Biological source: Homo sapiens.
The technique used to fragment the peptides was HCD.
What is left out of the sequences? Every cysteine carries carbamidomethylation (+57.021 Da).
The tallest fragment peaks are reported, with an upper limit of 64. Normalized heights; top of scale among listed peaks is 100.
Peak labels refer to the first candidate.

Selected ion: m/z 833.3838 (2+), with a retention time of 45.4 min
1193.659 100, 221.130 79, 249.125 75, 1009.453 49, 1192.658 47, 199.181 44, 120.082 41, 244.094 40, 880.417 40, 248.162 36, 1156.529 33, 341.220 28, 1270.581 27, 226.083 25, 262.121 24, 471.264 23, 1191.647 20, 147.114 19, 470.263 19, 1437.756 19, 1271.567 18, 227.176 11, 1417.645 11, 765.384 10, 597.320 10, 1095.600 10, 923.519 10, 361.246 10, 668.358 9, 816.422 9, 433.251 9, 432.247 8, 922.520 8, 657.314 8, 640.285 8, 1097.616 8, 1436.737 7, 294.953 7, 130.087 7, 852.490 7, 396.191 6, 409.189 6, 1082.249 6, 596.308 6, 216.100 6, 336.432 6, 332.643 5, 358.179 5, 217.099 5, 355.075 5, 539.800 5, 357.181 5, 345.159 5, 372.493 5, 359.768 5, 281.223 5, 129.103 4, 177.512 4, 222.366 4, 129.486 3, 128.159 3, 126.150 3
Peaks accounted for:
147.114 → y1
248.162 → y2
361.246 → y3
765.384 → y6
880.417 → y7
1009.453 → y8
1156.529 → y9
1270.581 → y10
1417.645 → y11
249.125 → b2
396.191 → b3
657.314 → b5
129.103 → y1-H2O
130.087 → y1-NH3
640.285 → b5-NH3
221.130 → a2
262.121 → FN internal
409.189 → FFN internal
120.082 → immonium F
Peptide: TFFNFEDM(+15.99)QEITK
Conf.: 99%
Competing matches: none found
Modifications: oxidation on M8 | Molecular formula: C75H108N16O25S | Monoisotopic mass: 1664.7392 Da | Mass error: +8.3 ppm | Bond coverage: 9 of 12 | Protein's organism: Homo sapiens | Observed mass: 1664.753 Da | Order not fixed by the main ion series: T1-F2, M8-E10